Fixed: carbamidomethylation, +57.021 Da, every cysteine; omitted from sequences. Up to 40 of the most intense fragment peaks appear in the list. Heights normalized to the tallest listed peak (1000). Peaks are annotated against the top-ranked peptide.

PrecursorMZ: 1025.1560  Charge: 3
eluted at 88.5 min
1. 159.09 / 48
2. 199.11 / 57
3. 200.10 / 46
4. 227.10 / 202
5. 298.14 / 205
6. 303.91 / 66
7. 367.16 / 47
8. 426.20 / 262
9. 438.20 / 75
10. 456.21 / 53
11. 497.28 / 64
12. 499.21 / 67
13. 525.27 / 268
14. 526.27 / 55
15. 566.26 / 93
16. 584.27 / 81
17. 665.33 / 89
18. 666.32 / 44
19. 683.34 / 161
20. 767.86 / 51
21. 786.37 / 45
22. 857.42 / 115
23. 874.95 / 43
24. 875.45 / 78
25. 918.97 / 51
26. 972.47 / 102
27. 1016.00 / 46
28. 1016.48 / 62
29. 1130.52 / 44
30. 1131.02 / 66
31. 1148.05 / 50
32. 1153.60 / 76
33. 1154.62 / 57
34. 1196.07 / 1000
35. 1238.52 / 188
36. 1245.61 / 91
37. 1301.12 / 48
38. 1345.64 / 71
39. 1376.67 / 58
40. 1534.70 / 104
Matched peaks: 499.21 = y4, 1238.52 = y11, 1534.70 = y14, 767.86 = y14^2, 1196.07 = y21^2, 1245.61 = y22^2, 972.47 = y26^3, 456.21 = b5, 584.27 = b6, 683.34 = b7, 1301.12 = y23-17^2, 367.16 = b4-18, 438.20 = b5-18, 566.26 = b6-18, 665.33 = b7-18, 199.11 = internal-PE-28, 200.10 = internal-AQ, 227.10 = internal-PE, 298.14 = internal-APE, 426.20 = internal-PEAQ, 525.27 = internal-PEAQV, 159.09 = imm. W
Assignment: SAPEAQVPPEYLWAPAKPPEEASEHDDL, 60%
Observed mass: 3072.446 Da

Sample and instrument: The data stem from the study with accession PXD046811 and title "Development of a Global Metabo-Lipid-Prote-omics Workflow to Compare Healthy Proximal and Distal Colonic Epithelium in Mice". Species sampled: Mus musculus. Conditions of this sample: genotype: wild type; health: healthy. Digest: trypsin. Instrument: Q Exactive HF-X; fragmentation: HCD.